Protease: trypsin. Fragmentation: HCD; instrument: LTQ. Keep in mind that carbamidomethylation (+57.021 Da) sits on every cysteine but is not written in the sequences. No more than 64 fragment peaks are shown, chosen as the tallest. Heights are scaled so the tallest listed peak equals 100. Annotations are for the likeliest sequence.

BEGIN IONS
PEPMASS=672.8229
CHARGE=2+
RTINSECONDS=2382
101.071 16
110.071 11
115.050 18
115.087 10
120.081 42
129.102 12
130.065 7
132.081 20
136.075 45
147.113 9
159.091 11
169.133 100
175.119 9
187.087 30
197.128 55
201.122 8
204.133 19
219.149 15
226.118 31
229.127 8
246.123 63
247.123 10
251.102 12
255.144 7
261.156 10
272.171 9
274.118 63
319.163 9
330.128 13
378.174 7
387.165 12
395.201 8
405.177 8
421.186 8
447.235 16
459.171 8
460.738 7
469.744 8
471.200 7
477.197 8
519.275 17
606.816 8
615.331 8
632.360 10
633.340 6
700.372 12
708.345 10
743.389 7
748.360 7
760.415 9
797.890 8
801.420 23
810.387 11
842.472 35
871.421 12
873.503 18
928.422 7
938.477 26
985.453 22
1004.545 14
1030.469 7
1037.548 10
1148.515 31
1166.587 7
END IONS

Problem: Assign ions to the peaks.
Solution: 147.113 (y1) | 204.133 (y2) | 261.156 (y3) | 447.235 (y4) | 708.345 (y7) | 928.422 (y9) | 985.453 (y10) | 1148.515 (y11) | 197.128 (b2) | 129.102 (y1-H2O) | 169.133 (a2) | 120.081 (immonium F) | 136.075 (immonium Y) | 159.091 (immonium W)

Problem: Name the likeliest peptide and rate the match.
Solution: PVYGGYGGFWGGK
Match confidence: 0.99